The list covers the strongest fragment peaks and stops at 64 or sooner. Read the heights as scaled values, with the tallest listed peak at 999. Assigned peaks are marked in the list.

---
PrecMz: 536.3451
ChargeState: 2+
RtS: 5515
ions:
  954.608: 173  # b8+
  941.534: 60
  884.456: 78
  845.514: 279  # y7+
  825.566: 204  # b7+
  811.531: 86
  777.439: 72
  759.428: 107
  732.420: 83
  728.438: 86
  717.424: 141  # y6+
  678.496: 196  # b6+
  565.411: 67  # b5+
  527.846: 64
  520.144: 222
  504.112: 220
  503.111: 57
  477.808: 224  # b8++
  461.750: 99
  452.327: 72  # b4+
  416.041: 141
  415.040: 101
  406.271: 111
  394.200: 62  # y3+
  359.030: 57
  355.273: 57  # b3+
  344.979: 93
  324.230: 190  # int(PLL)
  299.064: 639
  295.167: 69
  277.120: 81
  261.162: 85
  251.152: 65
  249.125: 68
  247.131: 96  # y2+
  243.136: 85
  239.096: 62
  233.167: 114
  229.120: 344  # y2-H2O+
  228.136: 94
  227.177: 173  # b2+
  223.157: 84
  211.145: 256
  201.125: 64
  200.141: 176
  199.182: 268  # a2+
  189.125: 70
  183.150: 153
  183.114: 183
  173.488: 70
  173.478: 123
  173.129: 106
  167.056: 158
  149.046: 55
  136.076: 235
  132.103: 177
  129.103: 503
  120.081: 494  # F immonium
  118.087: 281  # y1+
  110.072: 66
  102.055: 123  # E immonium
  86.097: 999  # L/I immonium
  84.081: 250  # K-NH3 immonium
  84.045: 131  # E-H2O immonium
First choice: LLKPLLFEV
How sure: highly likely
Molecular formula: C54H90N10O12; Intensity explained: 46%; Bond coverage: 7 of 8; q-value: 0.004; From protein: Protein TANC1 (TANC1, Q9C0D5); Location: 368-376; Protein's organism: Homo sapiens; Measured neutral mass: 1070.676 Da

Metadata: Origin (species): Homo sapiens. No protease digestion was performed before the peptides were measured. Instrument and fragmentation method: Orbitrap Fusion, HCD.